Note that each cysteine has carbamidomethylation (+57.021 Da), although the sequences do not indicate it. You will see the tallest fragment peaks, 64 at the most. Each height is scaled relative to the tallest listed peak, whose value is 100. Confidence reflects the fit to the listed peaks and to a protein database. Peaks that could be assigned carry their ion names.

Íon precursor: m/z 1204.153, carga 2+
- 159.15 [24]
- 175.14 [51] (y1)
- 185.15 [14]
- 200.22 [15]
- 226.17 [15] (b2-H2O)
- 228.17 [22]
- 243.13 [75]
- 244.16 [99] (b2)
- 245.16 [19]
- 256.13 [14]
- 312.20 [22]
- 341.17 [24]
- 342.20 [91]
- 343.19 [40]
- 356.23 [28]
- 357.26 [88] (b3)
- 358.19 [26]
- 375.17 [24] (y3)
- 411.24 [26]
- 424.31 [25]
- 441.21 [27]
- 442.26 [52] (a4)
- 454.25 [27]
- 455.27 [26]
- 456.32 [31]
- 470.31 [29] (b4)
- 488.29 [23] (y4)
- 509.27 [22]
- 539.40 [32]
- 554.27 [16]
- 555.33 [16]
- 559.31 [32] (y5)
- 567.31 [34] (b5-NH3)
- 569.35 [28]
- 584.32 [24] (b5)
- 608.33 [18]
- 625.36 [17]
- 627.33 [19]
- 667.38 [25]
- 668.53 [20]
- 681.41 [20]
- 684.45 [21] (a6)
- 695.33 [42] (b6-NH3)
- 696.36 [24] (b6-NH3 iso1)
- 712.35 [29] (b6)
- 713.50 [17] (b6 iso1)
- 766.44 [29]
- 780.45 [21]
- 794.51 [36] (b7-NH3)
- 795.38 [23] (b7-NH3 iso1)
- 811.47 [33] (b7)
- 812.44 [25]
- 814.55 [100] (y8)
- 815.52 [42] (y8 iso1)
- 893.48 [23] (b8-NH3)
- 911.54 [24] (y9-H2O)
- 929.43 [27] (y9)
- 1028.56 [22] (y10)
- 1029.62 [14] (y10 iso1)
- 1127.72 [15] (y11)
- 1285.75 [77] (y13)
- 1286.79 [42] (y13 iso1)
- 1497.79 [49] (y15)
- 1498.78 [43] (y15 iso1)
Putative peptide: WGLINQVVPDGTVVDAALALAER
Estimated confidence: 0.99
Alternative assignments: nothing close
Modifications: none | Chemical formula: C108H175N29O33 | Calculated mass: 2406.2907 Da | Intensity explained: 57% | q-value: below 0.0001 | Precursor neutral mass: 2406.291 Da | Residues the ladder does not order: W1-G2, P9-D10, G11-T12, A16-L18, A21-E22

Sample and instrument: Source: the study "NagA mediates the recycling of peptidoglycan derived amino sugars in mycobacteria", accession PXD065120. In terms of species, the sample is from Mycolicibacterium smegmatis. Sample details: material: whole cells; medium: Middlebrook 7H9; time: mid-exponential phase (OD600 0.8); genotype: wild type. Proteins were subjected to digestion with trypsin. The mass spectrometer used for acquisition was Orbitrap Fusion. Fragment m/z values are accurate only to about 0.5.